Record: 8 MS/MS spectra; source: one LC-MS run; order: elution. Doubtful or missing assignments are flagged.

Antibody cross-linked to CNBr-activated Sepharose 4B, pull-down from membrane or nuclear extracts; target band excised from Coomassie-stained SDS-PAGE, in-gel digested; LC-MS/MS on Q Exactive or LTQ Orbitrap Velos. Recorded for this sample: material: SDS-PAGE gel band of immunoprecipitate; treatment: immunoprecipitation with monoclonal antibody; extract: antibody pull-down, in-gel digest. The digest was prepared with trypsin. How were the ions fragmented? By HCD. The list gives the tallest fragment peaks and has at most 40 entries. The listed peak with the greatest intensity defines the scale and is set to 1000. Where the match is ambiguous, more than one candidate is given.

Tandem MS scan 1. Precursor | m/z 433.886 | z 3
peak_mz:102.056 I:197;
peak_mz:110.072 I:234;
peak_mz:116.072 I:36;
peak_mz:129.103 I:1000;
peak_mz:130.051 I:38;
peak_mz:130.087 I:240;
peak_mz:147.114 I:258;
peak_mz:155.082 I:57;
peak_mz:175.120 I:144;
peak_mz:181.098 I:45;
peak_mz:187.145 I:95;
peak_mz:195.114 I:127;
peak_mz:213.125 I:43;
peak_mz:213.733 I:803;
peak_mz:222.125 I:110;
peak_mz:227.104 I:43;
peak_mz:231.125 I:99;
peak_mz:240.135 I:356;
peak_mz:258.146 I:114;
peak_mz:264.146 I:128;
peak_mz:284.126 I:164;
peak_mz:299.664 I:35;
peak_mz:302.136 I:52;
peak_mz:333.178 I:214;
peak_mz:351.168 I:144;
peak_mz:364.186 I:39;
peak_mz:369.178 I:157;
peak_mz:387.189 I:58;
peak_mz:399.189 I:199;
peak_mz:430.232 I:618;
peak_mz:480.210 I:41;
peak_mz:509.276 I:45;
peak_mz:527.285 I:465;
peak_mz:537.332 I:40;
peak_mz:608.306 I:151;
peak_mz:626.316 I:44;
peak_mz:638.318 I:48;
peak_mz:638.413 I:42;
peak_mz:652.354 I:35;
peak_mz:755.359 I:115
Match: EKEKEEPPGEK (very strong)
Modified residues: none
Matched intensity: 65%
Taxon: Homo sapiens
Observed mass: 1298.636 Da
Peak labels:
m/z 147.114: y1
m/z 333.178: y3
m/z 430.232: y4
m/z 527.285: y5
m/z 264.146: y5 2+
m/z 258.146: b2
m/z 387.189: b3
m/z 129.103: y1-H2O
m/z 130.087: y1-NH3
m/z 509.276: y5-H2O
m/z 638.318: y6-H2O
m/z 240.135: b2-H2O
m/z 369.178: b3-H2O
m/z 626.316: b5-H2O
m/z 755.359: b6-H2O
m/z 102.056: a1
m/z 155.082: int PG
m/z 195.114: int PP
m/z 227.104: int EP
m/z 284.126: int PGE

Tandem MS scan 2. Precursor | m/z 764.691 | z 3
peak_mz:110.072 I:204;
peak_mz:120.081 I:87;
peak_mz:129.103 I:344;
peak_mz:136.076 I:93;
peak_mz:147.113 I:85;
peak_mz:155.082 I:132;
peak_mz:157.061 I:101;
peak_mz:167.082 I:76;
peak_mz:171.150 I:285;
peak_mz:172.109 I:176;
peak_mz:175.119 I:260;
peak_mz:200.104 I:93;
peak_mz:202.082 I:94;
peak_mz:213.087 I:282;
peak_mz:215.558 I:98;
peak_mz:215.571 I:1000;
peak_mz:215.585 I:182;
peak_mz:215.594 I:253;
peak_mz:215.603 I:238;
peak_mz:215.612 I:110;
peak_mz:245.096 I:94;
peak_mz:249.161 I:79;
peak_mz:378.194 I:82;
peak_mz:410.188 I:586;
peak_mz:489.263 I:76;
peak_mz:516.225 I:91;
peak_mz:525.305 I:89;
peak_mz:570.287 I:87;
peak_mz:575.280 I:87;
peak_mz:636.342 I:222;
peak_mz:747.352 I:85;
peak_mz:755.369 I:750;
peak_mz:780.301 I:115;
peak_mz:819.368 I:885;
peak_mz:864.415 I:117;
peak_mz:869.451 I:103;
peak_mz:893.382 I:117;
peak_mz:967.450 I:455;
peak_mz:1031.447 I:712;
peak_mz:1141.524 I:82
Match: QAPPHIELSNSSPDPM[+15.9949]AEAER (strong)
Modified residues: oxidation on M16
Matched intensity: 54%
Taxon: Homo sapiens
Observed mass: 2291.051 Da
Peak labels:
m/z 175.119: y1
m/z 575.280: y5
m/z 819.368: y7
m/z 410.188: y7 2+
m/z 1031.447: y9
m/z 516.225: y9 2+
m/z 200.104: b2
m/z 755.369: y7-CH4SO
m/z 967.450: y9-CH4SO
m/z 378.194: b7-H2O 2+
m/z 869.451: b8-NH3
m/z 172.109: a2
m/z 202.082: int SN
m/z 213.087: int PD
m/z 245.096: int PM[+15.9949]
m/z 110.072: immonium H

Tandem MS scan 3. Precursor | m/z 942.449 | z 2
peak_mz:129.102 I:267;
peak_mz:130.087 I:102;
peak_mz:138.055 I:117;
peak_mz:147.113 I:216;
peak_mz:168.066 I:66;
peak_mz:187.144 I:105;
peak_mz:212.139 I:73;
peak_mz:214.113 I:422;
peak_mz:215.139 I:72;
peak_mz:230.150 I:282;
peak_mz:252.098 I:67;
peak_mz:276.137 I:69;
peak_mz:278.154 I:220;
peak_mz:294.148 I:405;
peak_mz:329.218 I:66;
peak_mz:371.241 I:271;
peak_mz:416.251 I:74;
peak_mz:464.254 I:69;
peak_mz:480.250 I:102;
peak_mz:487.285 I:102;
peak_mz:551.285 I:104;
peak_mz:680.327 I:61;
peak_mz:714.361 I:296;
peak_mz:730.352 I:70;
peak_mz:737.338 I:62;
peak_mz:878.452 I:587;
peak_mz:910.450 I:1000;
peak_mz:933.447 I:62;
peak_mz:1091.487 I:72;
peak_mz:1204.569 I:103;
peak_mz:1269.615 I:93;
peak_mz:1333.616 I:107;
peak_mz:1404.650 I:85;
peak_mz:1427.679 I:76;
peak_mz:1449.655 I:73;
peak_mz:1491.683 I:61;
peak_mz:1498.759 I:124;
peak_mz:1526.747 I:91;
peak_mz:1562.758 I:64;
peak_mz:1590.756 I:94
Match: TIRPMDM[+15.9949]ETIEASVM[+15.9949]K (strong); alternatively TIRPM[+15.9949]DMETIEASVM[+15.9949]K (very weak)
Too few site-determining ions to place the modification firmly.
Modified residues: oxidation on M7 and oxidation on M15
Matched intensity: 72%
Taxon: Homo sapiens
Observed mass: 1882.883 Da
Peak labels, taking the likeliest candidate:
m/z 147.113: y1
m/z 294.148: y2
m/z 480.250: y4
m/z 551.285: y5
m/z 680.327: y6
m/z 215.139: b2
m/z 371.241: b3
m/z 714.361: b6
m/z 1091.487: b9
m/z 1204.569: b10
m/z 1333.616: b11
m/z 1404.650: b12
m/z 1491.683: b13
m/z 1590.756: b14
m/z 129.102: y1-H2O
m/z 130.087: y1-NH3
m/z 230.150: y2-CH4SO
m/z 276.137: y2-H2O
m/z 329.218: y3-CH4SO
m/z 416.251: y4-CH4SO
m/z 487.285: y5-CH4SO
m/z 1449.655: y13-CH4SO
m/z 1269.615: b11-CH4SO
m/z 1427.679: b13-CH4SO
m/z 737.338: b13-H2O 2+
m/z 1526.747: b14-CH4SO
m/z 187.144: a2
m/z 1562.758: a14
m/z 910.450: precursor-CH4SO 2+
m/z 933.447: precursor-H2O 2+

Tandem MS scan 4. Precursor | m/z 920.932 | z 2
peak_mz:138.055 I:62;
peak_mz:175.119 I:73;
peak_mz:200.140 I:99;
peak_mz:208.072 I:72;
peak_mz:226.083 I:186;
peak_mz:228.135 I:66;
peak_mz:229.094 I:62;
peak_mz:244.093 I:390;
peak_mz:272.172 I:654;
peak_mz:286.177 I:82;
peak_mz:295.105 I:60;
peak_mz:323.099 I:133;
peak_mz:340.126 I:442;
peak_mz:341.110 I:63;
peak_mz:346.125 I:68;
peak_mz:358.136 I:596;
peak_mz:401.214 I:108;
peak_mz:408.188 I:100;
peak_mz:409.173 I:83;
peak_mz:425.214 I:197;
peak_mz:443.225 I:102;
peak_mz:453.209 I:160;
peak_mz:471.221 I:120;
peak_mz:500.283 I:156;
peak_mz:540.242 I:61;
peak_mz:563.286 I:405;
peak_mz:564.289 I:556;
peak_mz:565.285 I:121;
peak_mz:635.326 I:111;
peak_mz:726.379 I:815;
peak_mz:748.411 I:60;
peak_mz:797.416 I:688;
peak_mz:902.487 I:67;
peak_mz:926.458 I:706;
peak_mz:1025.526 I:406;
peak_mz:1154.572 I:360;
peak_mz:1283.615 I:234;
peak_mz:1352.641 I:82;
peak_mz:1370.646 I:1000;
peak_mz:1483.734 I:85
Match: ENNISEEVEAPEVEPR (very strong)
Modified residues: none
Matched intensity: 79%
Taxon: Homo sapiens
Observed mass: 1839.849 Da
Peak labels:
m/z 175.119: y1
m/z 272.172: y2
m/z 401.214: y3
m/z 500.283: y4
m/z 726.379: y6
m/z 797.416: y7
m/z 926.458: y8
m/z 1025.526: y9
m/z 1154.572: y10
m/z 1283.615: y11
m/z 1370.646: y12
m/z 1483.734: y13
m/z 244.093: b2
m/z 358.136: b3
m/z 471.221: b4
m/z 1352.641: y12-H2O
m/z 226.083: b2-H2O
m/z 340.126: b3-H2O
m/z 341.110: b3-NH3
m/z 453.209: b4-H2O
m/z 540.242: b5-H2O
m/z 443.225: a4
m/z 200.140: int NI-CO
m/z 228.135: int NI
m/z 229.094: int NN
m/z 346.125: int SEE

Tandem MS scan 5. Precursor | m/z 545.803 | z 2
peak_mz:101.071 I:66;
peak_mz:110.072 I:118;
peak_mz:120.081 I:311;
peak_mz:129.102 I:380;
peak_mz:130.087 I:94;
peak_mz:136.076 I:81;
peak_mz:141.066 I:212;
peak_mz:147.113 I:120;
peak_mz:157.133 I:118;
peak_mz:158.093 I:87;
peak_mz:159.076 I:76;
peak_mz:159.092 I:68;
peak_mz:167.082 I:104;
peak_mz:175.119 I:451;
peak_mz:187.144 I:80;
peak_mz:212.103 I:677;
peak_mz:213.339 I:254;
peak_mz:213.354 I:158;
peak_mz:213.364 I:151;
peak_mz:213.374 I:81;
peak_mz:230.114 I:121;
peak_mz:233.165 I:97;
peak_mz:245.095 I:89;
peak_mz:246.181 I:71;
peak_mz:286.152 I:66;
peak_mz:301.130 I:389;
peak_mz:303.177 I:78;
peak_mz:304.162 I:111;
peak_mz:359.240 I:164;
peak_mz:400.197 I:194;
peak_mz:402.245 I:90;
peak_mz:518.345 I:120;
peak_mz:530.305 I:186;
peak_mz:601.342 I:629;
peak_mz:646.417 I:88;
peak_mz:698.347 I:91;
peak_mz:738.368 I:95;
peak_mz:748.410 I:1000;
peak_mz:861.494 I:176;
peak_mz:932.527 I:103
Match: GTALFAQVQR (very strong)
Modified residues: none
Matched intensity: 57%
Taxon: Homo sapiens
Observed mass: 1089.591 Da
Peak labels:
m/z 175.119: y1
m/z 303.177: y2
m/z 402.245: y3
m/z 530.305: y4
m/z 601.342: y5
m/z 748.410: y6
m/z 861.494: y7
m/z 932.527: y8
m/z 159.076: b2
m/z 230.114: b3
m/z 158.093: y1-NH3
m/z 286.152: y2-NH3
m/z 141.066: b2-H2O
m/z 212.103: b3-H2O
m/z 101.071: immonium Q
m/z 120.081: immonium F

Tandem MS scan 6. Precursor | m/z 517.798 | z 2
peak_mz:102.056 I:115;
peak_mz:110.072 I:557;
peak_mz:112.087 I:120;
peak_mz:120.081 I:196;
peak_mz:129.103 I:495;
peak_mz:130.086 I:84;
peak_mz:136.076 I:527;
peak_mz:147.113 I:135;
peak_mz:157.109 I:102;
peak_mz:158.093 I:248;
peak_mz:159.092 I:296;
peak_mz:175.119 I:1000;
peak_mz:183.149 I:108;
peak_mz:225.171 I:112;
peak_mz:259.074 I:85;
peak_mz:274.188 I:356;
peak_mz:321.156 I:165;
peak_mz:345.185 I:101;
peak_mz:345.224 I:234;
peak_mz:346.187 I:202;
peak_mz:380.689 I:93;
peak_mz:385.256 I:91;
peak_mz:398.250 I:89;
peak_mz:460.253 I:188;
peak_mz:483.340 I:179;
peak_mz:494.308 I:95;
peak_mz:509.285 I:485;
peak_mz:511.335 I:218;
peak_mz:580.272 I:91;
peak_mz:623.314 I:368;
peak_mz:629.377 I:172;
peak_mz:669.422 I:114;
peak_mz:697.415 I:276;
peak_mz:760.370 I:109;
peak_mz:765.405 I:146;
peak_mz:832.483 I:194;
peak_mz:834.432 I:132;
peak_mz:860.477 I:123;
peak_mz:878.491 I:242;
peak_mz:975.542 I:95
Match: RLQIWYR (very strong)
Modified residues: none
Matched intensity: 53%
Taxon: Homo sapiens
Observed mass: 1033.581 Da
Peak labels:
m/z 175.119: y1
m/z 765.405: y5
m/z 878.491: y6
m/z 398.250: b3
m/z 511.335: b4
m/z 697.415: b5
m/z 860.477: b6
m/z 157.109: y1-H2O
m/z 158.093: y1-NH3
m/z 321.156: y2-NH3
m/z 494.308: b4-NH3
m/z 483.340: a4
m/z 669.422: a5
m/z 832.483: a6
m/z 509.285: precursor-NH3 2+
m/z 112.087: immonium R-NH3
m/z 136.076: immonium Y
m/z 159.092: immonium W

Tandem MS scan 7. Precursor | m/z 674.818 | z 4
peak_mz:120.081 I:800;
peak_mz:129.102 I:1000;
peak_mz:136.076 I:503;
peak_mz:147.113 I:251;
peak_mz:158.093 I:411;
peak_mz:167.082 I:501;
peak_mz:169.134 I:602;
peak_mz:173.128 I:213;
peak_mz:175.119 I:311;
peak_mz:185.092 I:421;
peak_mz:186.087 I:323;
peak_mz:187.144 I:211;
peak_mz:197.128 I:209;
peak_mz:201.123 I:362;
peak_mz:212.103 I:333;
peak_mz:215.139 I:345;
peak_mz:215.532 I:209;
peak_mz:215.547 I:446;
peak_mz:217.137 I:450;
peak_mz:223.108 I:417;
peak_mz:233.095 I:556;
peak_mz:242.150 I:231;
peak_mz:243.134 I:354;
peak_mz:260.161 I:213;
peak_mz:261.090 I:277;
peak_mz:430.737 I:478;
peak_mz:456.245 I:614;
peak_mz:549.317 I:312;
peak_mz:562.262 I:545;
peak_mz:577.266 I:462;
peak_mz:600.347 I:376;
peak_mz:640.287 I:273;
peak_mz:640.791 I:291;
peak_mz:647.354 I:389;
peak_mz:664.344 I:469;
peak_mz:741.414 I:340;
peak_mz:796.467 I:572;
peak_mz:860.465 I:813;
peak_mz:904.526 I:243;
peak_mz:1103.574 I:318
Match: EMAPNM[+15.9949]AEWDQKELFPVDVM[+15.9949]RK (weak)
Observed mass: 2695.243 Da
Peak labels:
m/z 147.113: y1
m/z 549.317: y4
m/z 664.344: y5
m/z 860.465: y7
m/z 430.737: y7 2+
m/z 261.090: b2
m/z 129.102: y1-H2O
m/z 600.347: y5-CH4SO
m/z 796.467: y7-CH4SO
m/z 233.095: a2
m/z 120.081: immonium F

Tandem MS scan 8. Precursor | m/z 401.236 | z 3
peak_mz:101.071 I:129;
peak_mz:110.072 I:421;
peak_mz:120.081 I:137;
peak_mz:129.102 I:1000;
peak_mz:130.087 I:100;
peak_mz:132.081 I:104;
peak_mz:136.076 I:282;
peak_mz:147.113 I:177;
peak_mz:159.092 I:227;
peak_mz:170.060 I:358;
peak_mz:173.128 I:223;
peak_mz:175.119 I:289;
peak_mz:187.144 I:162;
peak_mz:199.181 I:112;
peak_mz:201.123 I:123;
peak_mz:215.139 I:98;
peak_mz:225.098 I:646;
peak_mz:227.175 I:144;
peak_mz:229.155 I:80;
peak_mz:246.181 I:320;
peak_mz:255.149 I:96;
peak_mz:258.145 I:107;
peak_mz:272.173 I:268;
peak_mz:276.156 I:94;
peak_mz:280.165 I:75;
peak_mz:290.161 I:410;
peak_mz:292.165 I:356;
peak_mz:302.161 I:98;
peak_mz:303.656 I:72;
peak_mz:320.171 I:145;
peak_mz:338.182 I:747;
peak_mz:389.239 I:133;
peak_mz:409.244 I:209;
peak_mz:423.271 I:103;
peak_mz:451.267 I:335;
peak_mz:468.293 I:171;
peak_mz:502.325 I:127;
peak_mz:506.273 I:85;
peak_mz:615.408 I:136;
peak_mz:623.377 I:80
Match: HSLLQTLYKV (very strong)
Modified residues: none
Matched intensity: 53%
Taxon: Homo sapiens
Observed mass: 1200.686 Da
Peak labels:
m/z 246.181: y2
m/z 409.244: y3
m/z 623.377: y5
m/z 225.098: b2
m/z 338.182: b3
m/z 451.267: b4
m/z 229.155: y2-NH3
m/z 320.171: b3-H2O
m/z 423.271: a4
m/z 173.128: int SL-CO
m/z 187.144: int TL-CO
m/z 199.181: int LL-CO
m/z 201.123: int SL
m/z 215.139: int TL
m/z 227.175: int LL
m/z 292.165: int YK
m/z 101.071: immonium Q
m/z 110.072: immonium H
m/z 136.076: immonium Y